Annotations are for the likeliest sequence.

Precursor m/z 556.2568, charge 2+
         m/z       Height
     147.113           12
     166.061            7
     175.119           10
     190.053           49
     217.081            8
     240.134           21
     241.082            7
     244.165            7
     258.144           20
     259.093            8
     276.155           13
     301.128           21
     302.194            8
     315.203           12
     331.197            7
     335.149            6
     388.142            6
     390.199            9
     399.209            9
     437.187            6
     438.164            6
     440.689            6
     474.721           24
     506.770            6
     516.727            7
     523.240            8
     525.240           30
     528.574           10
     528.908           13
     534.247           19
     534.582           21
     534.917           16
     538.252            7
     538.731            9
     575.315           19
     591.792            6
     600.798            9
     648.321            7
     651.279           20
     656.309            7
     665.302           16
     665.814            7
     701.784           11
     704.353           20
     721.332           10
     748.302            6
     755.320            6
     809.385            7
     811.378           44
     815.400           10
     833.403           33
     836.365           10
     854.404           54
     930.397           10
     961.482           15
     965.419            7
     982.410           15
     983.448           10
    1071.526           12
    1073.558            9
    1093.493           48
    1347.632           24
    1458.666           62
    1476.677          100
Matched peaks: y1 +K = 147.113, y2 +E = 276.155, y5 +EKD = 648.321, y6 +Y = 811.378, y7(2+) +H = 474.721, b2 +YH = 301.128, b5 +YEK = 721.332, b6 +D = 836.365, b7 +E = 965.419, y2-H2O = 258.144
Candidate sequences:
1. YHYEKDEK: 99%
Modifications: none
Elemental formula: C50H70N12O17
Precursor error: +0.8 ppm
Matched intensity: 16%
Cleavages seen: 6 of 7
Residues the ladder does not order: E4-K5

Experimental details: Sample conditions: organism: Cuerna striata; material: spermatostyles (pooled from several males); extract: SDS-PAGE gel slice, in-gel tryptic digest; fraction: gel slice 4. Digestion of the proteins employed trypsin. Mass spectrometer: Orbitrap Fusion Lumos.